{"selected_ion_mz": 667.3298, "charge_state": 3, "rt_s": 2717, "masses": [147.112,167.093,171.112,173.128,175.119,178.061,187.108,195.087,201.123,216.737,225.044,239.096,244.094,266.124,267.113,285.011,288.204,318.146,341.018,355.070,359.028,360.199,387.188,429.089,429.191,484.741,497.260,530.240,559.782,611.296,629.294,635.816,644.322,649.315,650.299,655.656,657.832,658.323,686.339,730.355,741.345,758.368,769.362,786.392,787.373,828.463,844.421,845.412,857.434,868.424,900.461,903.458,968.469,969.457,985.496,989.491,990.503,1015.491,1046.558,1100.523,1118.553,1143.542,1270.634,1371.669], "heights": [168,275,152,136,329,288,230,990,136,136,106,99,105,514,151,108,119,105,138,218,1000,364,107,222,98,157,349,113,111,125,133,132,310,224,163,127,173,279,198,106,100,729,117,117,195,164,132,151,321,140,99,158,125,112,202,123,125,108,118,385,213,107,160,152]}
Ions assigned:
- y1+, 175.119
- y3+, 360.199
- y4+, 497.260
- y5+, 644.322
- y6+, 758.368
- y7+, 857.434
- y8+, 985.496
- y9+, 1100.523
- y11+, 1270.634
- y11++, 635.816
- y12+, 1371.669
- y12++, 686.339
- y14++, 786.392
- y16++, 903.458
- b2+, 195.087
- b3+, 266.124
- b4+, 429.191
- b5+, 530.240
- b6+, 629.294
- b7+, 730.355
- b8+, 787.373
- b9+, 900.461
- b10+, 1015.491
- b11+, 1143.542
- y6-NH3+, 741.345
- y8-NH3+, 968.469
- y8-NH3++, 484.741
- b6-H2O+, 611.296
- b8-H2O+, 769.362
- a2+, 167.093
- int(GL), 171.112
- int(TV-CO), 173.128
- int(TV), 201.123
- int(DQ), 244.094
- int(TGLD), 387.188
Best hit: GHAYTVTGLDQVNFHGQR
Reliability: 0.99
Modifications: none
Theoretical neutral mass: 1998.9660 Da
Cleavages seen: 15 of 17
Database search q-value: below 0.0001
Source protein: Calpain-9 (Capn9, Q9D805)
Residues the ladder does not order: G1-H2, G16-Q17

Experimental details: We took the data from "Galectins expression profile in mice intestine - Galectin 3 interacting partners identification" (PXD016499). The sample was taken from Mus musculus. Proteins were proteolysed with trypsin. For these spectra the fragmentation method was HCD.